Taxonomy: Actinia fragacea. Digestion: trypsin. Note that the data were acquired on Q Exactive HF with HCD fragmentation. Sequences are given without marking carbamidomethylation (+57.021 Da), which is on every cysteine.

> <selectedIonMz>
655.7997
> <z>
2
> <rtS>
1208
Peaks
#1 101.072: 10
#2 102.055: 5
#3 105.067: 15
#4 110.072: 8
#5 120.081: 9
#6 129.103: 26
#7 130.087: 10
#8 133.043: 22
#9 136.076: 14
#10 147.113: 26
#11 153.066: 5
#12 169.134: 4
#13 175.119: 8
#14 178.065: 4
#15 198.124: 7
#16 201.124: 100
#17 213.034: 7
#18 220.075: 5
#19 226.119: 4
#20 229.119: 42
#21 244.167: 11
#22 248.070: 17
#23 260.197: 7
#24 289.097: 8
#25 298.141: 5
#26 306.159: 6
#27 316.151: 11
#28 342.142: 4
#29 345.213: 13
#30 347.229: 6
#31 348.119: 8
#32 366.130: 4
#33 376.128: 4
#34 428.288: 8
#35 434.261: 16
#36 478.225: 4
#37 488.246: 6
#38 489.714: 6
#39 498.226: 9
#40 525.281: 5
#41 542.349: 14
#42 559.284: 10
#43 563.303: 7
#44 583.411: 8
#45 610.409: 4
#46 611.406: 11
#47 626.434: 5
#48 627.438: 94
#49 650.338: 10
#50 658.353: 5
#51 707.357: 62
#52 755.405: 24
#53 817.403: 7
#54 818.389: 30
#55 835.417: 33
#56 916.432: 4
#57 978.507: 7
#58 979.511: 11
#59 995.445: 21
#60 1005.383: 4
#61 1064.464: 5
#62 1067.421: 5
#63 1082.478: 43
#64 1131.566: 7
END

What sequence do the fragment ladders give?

Precursor at m/z 655.7997 and 2+, hence neutral mass 1309.585 Da.

y ladder, starting at 19.018 for water plus a proton, read from the C-terminus:
y1 147.113: +128.095 = K
y2 260.197: +113.084 = L/I
y3 347.229: +87.032 = S
y4 434.261: +87.032 = S
y5 563.303: +129.042 = E
y6 650.338: +87.035 = S
y7 707.357: +57.019 = G
y8 835.417: +128.060 = Q
y9 995.445: +160.028 = C(+57.02)
y10 1082.478: +87.033 = S
From the last y ion to the whole peptide (MH+): 228.11 = tentatively D + L/I, or E + V, order unknown

We read the b series from the N-terminus, starting from a proton (1.007):
b2 229.119: +228.112 = tentatively D + L/I, or E + V, or M + P, order unknown
b3 316.151: +87.032 = S

That gives (228.112 Da)SCQGSESSLK; these steps do not settle the rest. Leu and Ile weigh the same, so both are written L.

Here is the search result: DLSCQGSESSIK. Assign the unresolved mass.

The gap of 228.112 is DL, calculated 228.111.
The peptide's calculated mass is 1309.582 Da.

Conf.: almost certain, 99%
Ion assignments: 147.113 y1; 260.197 y2; 347.229 y3; 434.261 y4; 563.303 y5; 650.338 y6; 707.357 y7; 835.417 y8; 995.445 y9; 498.226 y9++; 1082.478 y10; 229.119 b2; 316.151 b3; 129.103 y1-H2O; 130.087 y1-NH3; 817.403 y8-H2O; 818.389 y8-NH3; 489.714 y9-NH3++; 1064.464 y10-H2O; 298.141 b3-H2O; 201.124 a2; 220.075 internal SC-CO; 248.070 internal SC; 289.097 internal CQ; 376.128 internal SCQ; 101.072 Imm-Q; 102.055 Imm-E; 133.043 Imm-C(cam)